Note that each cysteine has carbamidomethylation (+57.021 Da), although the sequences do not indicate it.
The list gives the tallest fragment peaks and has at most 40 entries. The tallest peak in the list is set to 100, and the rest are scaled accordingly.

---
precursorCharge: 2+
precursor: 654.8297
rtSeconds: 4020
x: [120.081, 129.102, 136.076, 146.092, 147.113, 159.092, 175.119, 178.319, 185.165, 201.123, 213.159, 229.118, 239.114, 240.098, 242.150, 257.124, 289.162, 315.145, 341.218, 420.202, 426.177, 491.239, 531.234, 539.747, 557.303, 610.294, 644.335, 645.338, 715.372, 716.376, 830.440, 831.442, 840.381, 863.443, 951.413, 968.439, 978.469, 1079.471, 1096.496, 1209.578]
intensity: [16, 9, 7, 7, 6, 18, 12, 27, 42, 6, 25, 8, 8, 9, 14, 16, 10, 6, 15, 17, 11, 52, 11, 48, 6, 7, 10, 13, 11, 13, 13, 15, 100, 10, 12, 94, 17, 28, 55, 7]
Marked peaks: {"136.076": "immonium Y", "159.092": "immonium W", "175.119": "y1", "185.165": "a2", "213.159": "b2", "242.150": "int LQ", "257.124": "int QQ", "289.162": "y2", "315.145": "int QW", "341.218": "b3", "420.202": "y3", "491.239": "y4", "840.381": "y6", "951.413": "y7-NH3", "968.439": "y7", "1079.471": "y8-NH3", "1096.496": "y8", "1209.578": "y9"}
Likeliest peptide: VLQQWYAMNR
Estimated confidence: 0.99
Monoisotopic mass: 1307.6445 Da | Bond coverage: 8 of 9 | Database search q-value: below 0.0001

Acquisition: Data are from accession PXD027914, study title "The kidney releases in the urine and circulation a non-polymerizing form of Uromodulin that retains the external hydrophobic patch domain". Experimental condition: organism: Homo sapiens; method: Orbitrap Fusion Lumos, trypsin digest, EThcD. Digestion was done with trypsin. These are HCD spectra.